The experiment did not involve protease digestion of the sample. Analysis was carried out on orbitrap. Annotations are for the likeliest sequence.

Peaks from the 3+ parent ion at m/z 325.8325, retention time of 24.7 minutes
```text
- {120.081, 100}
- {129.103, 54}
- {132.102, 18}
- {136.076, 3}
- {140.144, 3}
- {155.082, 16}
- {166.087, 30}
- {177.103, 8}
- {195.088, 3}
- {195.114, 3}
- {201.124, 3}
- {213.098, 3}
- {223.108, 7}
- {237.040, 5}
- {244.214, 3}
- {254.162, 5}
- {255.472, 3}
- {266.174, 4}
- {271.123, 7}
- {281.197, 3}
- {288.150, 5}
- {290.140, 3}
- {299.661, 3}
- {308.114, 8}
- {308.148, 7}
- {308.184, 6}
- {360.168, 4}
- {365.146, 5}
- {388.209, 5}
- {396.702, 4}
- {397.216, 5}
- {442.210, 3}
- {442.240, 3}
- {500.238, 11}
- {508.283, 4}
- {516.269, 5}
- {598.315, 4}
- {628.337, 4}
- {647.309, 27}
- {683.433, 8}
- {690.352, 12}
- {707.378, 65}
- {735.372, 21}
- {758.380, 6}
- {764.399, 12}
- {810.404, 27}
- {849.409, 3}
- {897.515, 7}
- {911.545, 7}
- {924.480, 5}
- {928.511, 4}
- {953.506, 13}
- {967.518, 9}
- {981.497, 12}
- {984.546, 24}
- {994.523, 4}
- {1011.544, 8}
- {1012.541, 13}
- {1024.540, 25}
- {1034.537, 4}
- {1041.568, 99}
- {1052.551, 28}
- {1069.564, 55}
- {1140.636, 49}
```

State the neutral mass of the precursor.
Computed: 974.476 Da. Method: (m/z − 1.00728) × 3.

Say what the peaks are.
166.087 y1 | 223.108 y2 | 360.168 y3 | 516.269 y4 | 647.309 y5 | 388.209 y6++ | 810.404 b7 | 758.380 y6-NH3 | 442.210 b4-H2O | 598.315 b5-H2O | 299.661 b5-H2O++ | 735.372 b6-H2O | 396.702 b7-H2O++ | 120.081 immonium F

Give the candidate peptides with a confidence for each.
EAKMRHGF (confidence 0.99)

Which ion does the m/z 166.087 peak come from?
At m/z 166.087 the ion is y1, which denotes the last residue (F), charge 1+.

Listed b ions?
b7.